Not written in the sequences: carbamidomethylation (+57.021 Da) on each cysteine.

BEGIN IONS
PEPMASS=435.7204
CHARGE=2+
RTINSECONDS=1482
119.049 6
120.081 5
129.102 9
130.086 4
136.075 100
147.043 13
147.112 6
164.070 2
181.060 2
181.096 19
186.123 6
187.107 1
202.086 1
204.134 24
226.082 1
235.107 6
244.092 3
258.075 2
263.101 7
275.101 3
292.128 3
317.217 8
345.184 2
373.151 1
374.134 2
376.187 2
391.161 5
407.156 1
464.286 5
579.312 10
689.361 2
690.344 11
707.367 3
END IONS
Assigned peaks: y1 = 147.112 | y2 = 204.134 | y3 = 317.217 | y4 = 464.286 | y5 = 579.312 | y6 = 707.367 | b2 = 292.128 | b3 = 407.156 | y1-H2O = 129.102 | y1-NH3 = 130.086 | y2-H2O = 186.123 | y2-NH3 = 187.107 | y6-H2O = 689.361 | y6-NH3 = 690.344 | y6-H2O²⁺ = 345.184 | b2-NH3 = 275.101 | internal DF-CO = 235.107 | internal QD = 244.092 | internal DF = 263.101 | internal DFL = 376.187 | internal QDF = 391.161 | immonium F = 120.081 | immonium Y = 136.075
Suggested sequence: YQDFLGK, very high, 99%
Molecular formula: C41H59N9O12; Precursor error: -2.4 ppm; Share of listed intensity explained: 82%; Order not shown by the fragments: none

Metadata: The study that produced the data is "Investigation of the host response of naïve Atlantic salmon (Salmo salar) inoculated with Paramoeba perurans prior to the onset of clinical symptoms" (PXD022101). Biological source: Salmo salar. Serum diluted in Tris/SDS buffer, reduced with DTT, FASP clean-up, iodoacetamide alkylation, trypsin digestion, C18 StageTip desalting; 60 min C18 nanoLC gradient, Q Exactive data-dependent top-12 HCD, label-free. Conditions of this sample: material: blood serum. Proteolysis was carried out with trypsin. MS/MS on Q Exactive, fragmentation by HCD.